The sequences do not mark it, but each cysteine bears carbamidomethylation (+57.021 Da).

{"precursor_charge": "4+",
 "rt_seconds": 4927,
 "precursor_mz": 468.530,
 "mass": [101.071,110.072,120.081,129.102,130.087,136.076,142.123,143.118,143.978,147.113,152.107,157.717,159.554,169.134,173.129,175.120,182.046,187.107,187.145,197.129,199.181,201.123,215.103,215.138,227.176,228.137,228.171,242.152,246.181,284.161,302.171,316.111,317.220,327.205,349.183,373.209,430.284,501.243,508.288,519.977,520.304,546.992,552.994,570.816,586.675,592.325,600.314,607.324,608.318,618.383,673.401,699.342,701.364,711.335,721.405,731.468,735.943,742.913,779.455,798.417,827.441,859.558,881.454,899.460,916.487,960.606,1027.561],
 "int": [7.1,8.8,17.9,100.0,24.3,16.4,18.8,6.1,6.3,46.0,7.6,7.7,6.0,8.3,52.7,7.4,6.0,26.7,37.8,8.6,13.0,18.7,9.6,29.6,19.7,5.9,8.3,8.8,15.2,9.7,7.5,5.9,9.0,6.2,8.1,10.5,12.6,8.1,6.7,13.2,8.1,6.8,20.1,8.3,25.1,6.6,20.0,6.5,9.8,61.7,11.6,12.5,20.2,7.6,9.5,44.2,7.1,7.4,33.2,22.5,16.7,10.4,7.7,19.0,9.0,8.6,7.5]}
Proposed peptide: LTVSARDAPTKISTLAVK (confidence 99%)
Modified residues: none
Chemical formula: C82H147N23O26
Share of listed intensity explained: 53%
Bond coverage: 12 of 17
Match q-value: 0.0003
Protein match: Cytochrome b-c1 complex subunit 2, mitochondrial (QCR2, P07257)
Residues whose order the peaks leave open: A5-P9, S13-T14
Explained peaks: 129.102 y1-H2O; 130.087 y1-NH3; 147.113 y1; 187.145 a2; 197.129 b2-H2O; 215.138 b2; 228.171 y2-H2O; 246.181 y2; 284.161 IST-H2O internal; 302.171 IST internal; 317.220 y3; 327.205 PTK internal; 373.209 STLA internal; 430.284 y8^2; 519.977 y15^3; 552.994 y16^3; 570.816 b11^2; 586.675 y17^3; 618.383 y6; 721.405 b14^2; 731.468 y7; 735.943 y14^2; 779.455 y15^2; 859.558 y8; 960.606 y9

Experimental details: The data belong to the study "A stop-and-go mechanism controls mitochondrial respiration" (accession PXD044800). Organism of origin: Saccharomyces cerevisiae. Recorded for this sample: material: mitochondria. Digestion protease: trypsin. For these measurements the instrument was Orbitrap Exploris 480.